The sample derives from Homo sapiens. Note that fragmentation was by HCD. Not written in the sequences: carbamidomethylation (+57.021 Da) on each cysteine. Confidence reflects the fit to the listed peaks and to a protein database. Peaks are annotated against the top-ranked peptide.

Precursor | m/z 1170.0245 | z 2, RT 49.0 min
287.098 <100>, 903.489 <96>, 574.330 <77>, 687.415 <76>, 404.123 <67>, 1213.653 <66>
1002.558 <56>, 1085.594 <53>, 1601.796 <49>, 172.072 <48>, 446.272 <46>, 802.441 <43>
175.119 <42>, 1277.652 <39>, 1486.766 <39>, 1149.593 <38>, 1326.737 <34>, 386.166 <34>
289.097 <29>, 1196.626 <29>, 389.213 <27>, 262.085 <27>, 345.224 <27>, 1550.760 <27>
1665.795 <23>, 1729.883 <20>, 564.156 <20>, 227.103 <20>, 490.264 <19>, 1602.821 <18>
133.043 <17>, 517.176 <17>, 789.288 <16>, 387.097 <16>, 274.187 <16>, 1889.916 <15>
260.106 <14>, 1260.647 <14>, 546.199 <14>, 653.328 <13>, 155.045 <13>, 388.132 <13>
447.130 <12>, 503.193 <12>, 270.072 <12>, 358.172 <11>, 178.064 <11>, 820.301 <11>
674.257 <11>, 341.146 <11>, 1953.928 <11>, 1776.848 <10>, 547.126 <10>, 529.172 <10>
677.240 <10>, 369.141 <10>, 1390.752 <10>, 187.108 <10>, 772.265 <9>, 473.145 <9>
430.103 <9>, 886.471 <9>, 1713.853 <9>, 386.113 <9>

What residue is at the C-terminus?
Arginine, i.e. R.

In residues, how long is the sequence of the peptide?
A total of 20 residues.

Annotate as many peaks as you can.
175.12 -> y1+ +R, 274.19 -> y2+ +V, 345.22 -> y3+ +A, 446.27 -> y4+ +T, 574.33 -> y5+ +Q, 687.42 -> y6+ +I, 802.44 -> y7+ +D, 903.49 -> y8+ +T, 1002.56 -> y9+ +V, 1149.59 -> y10+ +M(+15.99), 1277.65 -> y11+ +Q, 1550.76 -> y13+ +CI, 1665.80 -> y14+ +D, 172.07 -> b2+ +NG, 287.10 -> b3+ +D, 386.17 -> b4+ +V, 546.20 -> b5+ +C, 674.26 -> b6+ +Q, 789.29 -> b7+ +D, 886.47 -> y8-NH3+, 1085.59 -> y10-CH4SO+, 1213.65 -> y11-CH4SO+, 1326.74 -> y12-CH4SO+, 1486.77 -> y13-CH4SO+, 1601.80 -> y14-CH4SO+, 155.05 -> b2-NH3+, 270.07 -> b3-NH3+, 369.14 -> b4-NH3+, 529.17 -> b5-NH3+, 358.17 -> a4+, 260.11 -> VC internal, 289.10 -> CQ internal, 404.12 -> CQD internal, 503.19 -> DVCQ internal, 564.16 -> CQDC internal, 133.04 -> imm. C(cam)

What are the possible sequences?
NGDVCQDCIQM(+15.99)VTDIQTAVR (0.99)

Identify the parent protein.
Prosaposin (PSAP, P07602), residues 194 to 213.

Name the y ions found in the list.
y1, y2, y3, y4, y5, y6, y7, y8, y9, y10, y11, y13 and y14.

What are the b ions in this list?
b2, b3, b4, b5, b6 and b7.

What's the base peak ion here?
What appears at m/z 287.098 is b3+, namely the first 3 residues (NGD), charge 1+.